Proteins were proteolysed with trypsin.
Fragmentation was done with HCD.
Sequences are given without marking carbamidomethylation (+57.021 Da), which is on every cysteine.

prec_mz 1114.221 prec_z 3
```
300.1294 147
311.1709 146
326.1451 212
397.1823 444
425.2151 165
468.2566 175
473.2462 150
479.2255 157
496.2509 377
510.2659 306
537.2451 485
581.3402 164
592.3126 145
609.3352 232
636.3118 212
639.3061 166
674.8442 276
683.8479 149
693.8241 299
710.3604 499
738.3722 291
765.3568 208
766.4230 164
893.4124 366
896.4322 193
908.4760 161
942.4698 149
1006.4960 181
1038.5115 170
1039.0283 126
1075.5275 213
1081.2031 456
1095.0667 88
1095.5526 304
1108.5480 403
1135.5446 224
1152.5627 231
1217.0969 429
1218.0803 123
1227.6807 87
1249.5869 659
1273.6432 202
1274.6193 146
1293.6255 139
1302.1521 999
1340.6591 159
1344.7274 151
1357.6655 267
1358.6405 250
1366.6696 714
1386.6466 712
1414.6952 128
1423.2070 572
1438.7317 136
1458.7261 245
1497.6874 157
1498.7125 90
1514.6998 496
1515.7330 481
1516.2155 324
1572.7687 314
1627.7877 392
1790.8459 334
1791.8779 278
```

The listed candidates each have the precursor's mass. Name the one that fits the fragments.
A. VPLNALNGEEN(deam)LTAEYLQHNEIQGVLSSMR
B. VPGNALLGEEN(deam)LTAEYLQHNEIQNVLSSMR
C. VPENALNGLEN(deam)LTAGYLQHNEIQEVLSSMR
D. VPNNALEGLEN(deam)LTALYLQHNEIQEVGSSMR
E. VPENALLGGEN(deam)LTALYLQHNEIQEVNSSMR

D, i.e. VPNNALEGLEN(deam)LTALYLQHNEIQEVGSSMR. Matched fragment ions of the b and y series: 8 for A, 2 for B, 11 for C, 29 for D and 2 for E.

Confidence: confident, 99%
Ion assignments:
- internal NNA, 300.1294
- b3, 311.1709
- internal PNN, 326.1451
- internal PNNA, 397.1823
- b4, 425.2151
- a5, 468.2566
- b5-NH3, 479.2255
- b5, 496.2509
- internal PNNAL, 510.2659
- y5, 537.2451
- a6, 581.3402
- b6-NH3, 592.3126
- b6, 609.3352
- y6, 636.3118
- internal PNNALE, 639.3061
- y12^2, 693.8241
- b7, 738.3722
- y7, 765.3568
- y8, 893.4124
- b9, 908.4760
- y9, 1006.4960
- y18^2, 1038.5115
- y29^3, 1081.2031
- y19^2, 1095.0667
- parent-NH3^3, 1108.5480
- y10, 1135.5446
- b11, 1152.5627
- y21^2, 1217.0969
- y11, 1249.5869
- y22^2, 1273.6432
- y23-NH3^2, 1293.6255
- y23^2, 1302.1521
- y24-H2O^2, 1357.6655
- b13, 1366.6696
- y12, 1386.6466
- y25-NH3^2, 1414.6952
- y25^2, 1423.2070
- y26^2, 1458.7261
- y13-NH3, 1497.6874
- y13, 1514.6998
- y27^2, 1515.7330
- y28^2, 1572.7687
- y14, 1627.7877
- y15, 1790.8459